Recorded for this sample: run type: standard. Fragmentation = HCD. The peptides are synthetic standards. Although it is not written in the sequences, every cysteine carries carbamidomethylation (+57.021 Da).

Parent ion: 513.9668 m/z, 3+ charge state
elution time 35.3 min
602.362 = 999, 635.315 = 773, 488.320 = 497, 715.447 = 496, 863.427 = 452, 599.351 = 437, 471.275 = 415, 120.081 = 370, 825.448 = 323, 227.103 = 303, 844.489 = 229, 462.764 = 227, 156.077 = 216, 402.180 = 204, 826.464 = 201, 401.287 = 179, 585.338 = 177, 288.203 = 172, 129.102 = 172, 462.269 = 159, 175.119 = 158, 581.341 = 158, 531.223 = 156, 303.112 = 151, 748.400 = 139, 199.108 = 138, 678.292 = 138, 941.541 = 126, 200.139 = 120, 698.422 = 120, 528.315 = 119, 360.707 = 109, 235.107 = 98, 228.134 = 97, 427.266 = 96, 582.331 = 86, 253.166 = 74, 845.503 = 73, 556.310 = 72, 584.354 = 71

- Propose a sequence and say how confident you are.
  AKQVTAPELNSIIR - 99%

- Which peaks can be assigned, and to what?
  175.119 -> y1, 199.108 -> int PE-CO, 200.139 -> b2, 227.103 -> int PE, 228.134 -> int QV, 288.203 -> y2, 401.287 -> y3, 427.266 -> b4, 462.269 -> y8-H2O++, 462.764 -> y8-NH3++, 471.275 -> y8++, 488.320 -> y4, 528.315 -> b5, 581.341 -> b6-H2O, 584.354 -> y5-H2O, 585.338 -> y5-NH3, 599.351 -> b6, 602.362 -> y5, 698.422 -> y6-NH3, 715.447 -> y6, 825.448 -> b8, 844.489 -> y7, 941.541 -> y8

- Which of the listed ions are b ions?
  b2, b4, b5, b6 and b8.

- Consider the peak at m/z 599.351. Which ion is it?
  The signal at m/z 599.351 is annotated b6: the first 6 residues (AKQVTA), charge 1+.